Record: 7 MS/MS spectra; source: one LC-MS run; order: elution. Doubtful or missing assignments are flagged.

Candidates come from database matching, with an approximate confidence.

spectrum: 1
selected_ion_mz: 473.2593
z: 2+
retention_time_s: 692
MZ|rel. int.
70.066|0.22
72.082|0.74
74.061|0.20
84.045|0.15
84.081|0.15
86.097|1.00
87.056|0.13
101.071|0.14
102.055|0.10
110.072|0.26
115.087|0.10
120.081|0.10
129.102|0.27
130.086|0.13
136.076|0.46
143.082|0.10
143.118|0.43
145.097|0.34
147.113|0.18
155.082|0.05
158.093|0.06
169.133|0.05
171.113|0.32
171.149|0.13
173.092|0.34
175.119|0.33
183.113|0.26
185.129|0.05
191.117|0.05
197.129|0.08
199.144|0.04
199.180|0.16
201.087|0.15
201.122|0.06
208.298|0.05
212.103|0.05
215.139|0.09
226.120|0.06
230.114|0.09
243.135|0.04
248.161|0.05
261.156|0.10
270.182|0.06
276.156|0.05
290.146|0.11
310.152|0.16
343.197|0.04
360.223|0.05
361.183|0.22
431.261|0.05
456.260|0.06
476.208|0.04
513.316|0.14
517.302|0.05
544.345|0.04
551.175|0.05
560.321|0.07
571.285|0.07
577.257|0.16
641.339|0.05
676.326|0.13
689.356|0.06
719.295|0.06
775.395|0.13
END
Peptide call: AVVVTDGER, 0.90
Monoisotopic mass: 944.4927 Da
Mass error: +12.0 ppm
Ions assigned: 175.12 y1 | 361.18 y3 | 476.21 y4 | 577.26 y5 | 676.33 y6 | 775.40 y7 | 171.11 b2 | 270.18 b3 | 158.09 y1-17 | 143.12 a2 | 72.08 V immonium | 74.06 T immonium | 84.05 E-18 immonium | 102.06 E immonium

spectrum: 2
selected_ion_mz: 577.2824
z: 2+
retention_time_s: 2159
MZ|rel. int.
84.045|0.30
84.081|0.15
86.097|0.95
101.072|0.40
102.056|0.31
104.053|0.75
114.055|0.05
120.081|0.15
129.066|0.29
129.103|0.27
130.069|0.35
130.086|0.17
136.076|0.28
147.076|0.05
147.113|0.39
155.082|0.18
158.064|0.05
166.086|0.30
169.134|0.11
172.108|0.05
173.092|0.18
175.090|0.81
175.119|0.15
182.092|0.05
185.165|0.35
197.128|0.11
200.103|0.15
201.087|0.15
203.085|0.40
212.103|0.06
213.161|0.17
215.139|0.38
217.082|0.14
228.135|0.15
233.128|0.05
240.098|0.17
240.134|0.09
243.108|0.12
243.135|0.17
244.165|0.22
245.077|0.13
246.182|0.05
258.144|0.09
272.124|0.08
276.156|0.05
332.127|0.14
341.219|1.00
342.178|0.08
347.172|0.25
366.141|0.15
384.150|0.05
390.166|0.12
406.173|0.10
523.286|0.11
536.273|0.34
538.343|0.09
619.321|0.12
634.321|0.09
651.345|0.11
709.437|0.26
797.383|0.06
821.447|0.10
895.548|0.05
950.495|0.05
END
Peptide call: LENGGFPYEK, 0.85
Monoisotopic mass: 1152.5451 Da
Mass error: +4.4 ppm
Ions assigned: 147.11 y1 | 276.16 y2 | 536.27 y4 | 342.18 y5(2+) | 797.38 y7 | 243.14 b2 | 129.10 y1-18 | 130.09 y1-17 | 258.14 y2-18 | 215.14 a2 | 390.17 int. PYE | 84.05 E-18 immonium | 84.08 K-17 immonium | 86.10 L/I immonium | 102.06 E immonium | 120.08 F immonium | 136.08 Y immonium
Likely interfering peptide: MAEAVQNYVK, 2+, precursor 576.79. Ions: 203.09 b2 | 246.18 y2 | 332.13 b3 | 523.29 y4 | 651.35 y5 | 821.45 y7 | 950.50 y8

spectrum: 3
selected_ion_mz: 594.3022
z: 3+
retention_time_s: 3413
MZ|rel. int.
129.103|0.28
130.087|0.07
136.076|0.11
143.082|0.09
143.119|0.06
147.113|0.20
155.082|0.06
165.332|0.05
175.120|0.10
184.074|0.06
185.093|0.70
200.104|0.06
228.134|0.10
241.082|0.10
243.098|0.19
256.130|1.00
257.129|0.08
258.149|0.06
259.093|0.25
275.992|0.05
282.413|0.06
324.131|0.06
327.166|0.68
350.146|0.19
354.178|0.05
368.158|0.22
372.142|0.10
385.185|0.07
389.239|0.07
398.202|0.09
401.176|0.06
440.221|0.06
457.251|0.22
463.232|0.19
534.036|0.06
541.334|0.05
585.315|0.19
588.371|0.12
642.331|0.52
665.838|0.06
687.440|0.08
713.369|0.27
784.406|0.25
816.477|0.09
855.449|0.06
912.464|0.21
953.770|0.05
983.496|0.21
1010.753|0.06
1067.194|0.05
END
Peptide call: no reliable match

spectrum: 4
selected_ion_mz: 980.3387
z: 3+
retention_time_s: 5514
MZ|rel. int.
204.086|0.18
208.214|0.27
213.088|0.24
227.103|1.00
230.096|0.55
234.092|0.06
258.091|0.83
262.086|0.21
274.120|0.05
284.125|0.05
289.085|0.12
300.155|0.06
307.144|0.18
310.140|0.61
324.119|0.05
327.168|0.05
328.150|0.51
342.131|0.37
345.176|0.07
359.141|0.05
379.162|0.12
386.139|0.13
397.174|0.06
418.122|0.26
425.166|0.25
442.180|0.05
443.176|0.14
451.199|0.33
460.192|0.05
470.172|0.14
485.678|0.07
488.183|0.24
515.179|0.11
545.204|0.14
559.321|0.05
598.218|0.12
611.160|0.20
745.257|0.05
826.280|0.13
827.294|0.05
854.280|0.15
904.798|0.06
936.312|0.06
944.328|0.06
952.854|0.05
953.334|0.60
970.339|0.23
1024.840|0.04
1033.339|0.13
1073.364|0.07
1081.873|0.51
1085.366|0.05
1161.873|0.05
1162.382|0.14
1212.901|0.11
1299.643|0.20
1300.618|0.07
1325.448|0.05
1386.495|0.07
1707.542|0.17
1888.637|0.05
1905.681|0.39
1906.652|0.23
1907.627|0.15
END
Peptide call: unassigned

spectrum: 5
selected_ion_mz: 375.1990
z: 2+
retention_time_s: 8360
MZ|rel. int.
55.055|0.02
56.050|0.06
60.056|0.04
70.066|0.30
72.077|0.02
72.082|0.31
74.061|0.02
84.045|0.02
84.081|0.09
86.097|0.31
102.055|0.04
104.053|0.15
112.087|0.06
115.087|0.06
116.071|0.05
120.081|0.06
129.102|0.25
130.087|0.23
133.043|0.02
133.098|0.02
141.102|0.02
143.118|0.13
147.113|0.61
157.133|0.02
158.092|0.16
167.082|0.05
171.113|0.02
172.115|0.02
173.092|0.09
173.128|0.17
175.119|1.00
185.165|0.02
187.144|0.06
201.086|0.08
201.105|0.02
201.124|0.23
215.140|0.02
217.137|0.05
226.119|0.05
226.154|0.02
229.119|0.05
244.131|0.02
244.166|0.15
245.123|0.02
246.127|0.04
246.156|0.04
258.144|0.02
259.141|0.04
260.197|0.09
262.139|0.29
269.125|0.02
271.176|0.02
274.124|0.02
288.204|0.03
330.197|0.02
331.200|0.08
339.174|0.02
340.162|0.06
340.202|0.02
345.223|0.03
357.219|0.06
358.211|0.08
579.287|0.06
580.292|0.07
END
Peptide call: TVGM[+15.9949]GLR, 0.50
Ions assigned: 175.12 y1 | 288.20 y2 | 345.22 y3 | 201.12 b2 | 258.14 b3 | 158.09 y1-17 | 271.18 y2-17 | 74.06 a1 | 173.13 a2 | 72.08 V immonium | 86.10 L/I immonium | 104.05 M immonium | 112.09 R-17 immonium

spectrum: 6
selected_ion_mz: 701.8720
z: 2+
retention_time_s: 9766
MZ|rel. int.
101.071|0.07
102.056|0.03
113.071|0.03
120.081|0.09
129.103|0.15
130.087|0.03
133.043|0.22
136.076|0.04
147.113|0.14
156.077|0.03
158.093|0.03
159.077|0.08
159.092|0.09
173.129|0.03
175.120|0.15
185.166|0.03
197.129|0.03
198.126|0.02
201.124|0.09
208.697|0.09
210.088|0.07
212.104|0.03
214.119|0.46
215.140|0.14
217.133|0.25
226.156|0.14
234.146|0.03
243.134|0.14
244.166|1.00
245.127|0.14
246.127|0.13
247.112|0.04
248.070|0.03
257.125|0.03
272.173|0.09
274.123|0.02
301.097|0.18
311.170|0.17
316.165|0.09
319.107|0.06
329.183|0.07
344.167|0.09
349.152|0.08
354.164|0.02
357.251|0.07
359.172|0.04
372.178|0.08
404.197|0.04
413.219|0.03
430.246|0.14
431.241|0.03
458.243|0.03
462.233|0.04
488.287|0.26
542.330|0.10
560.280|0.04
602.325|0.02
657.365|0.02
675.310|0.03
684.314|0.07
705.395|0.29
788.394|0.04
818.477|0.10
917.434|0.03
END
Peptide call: unknown

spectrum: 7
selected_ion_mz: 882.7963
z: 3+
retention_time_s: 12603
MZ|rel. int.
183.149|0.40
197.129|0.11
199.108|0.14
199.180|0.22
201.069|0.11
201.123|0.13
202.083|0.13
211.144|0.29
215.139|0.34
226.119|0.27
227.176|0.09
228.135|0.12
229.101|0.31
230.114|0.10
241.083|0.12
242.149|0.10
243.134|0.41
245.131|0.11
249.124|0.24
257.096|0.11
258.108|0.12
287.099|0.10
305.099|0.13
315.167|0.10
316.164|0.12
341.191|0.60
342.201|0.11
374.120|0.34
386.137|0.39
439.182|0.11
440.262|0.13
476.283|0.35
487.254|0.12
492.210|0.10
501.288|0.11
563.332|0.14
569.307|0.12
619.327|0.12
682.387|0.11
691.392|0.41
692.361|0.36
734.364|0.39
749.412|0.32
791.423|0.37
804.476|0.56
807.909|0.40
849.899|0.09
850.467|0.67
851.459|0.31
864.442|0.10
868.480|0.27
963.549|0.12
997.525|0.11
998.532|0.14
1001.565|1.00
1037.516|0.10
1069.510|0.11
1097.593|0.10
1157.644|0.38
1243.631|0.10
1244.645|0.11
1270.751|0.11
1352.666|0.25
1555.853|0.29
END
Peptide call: unidentified

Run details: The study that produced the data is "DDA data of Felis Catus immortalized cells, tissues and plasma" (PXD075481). The sample was taken from Felis catus. The sample: material: brain tissue; health: healthy. The proteins underwent trypsin digestion. Run on Q Exactive HF, fragmented with HCD.